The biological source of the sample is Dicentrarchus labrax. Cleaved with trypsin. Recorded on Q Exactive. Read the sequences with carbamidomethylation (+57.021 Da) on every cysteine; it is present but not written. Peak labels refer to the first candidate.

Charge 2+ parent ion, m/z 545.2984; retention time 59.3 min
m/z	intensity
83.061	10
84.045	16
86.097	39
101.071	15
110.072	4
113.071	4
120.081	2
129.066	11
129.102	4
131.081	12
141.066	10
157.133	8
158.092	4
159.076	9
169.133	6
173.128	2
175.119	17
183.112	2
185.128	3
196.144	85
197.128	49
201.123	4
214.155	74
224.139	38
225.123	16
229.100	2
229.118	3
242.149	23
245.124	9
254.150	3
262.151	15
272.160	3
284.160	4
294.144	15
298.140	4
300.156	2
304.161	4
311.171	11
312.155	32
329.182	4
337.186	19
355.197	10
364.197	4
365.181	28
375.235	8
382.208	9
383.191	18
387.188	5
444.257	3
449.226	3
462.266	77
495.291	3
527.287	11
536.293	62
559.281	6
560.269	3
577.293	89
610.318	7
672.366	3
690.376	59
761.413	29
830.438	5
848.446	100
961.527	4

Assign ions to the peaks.
175.12 is y1 +R, 262.15 is y2 +S, 375.24 is y3 +I, 462.27 is y4 +S, 577.29 is y5 +D, 690.38 is y6 +L, 761.41 is y7 +A, 848.45 is y8 +S, 961.53 is y9 +L, 242.15 is b2 +QL, 329.18 is b3 +S, 158.09 is y1-NH3, 245.12 is y2-NH3, 444.26 is y4-H2O, 559.28 is y5-H2O, 560.27 is y5-NH3, 672.37 is y6-H2O, 830.44 is y8-H2O, 224.14 is b2-H2O, 225.12 is b2-NH3, 311.17 is b3-H2O, 312.16 is b3-NH3, 382.21 is b4-H2O, 383.19 is b4-NH3, 495.29 is b5-H2O, 610.32 is b6-H2O, 101.07 is a1, 214.16 is a2, 536.29 is parent-H2O(2+), 131.08 is int(SA-CO), 141.07 is int(SA-H2O), 157.13 is int(AL-CO), 159.08 is int(SA), 173.13 is int(LS-CO), 183.11 is int(LS-H2O), 185.13 is int(AL), 201.12 is int(LS), 229.12 is int(LD), 254.15 is int(LSA-H2O), 272.16 is int(LSA), 300.16 is int(ALD), 387.19 is int(SALD), 84.05 is Imm-Q-NH3, 86.10 is Imm-L/I

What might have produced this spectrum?
QLSALDSISR (99%)

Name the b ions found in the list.
b2 and b3.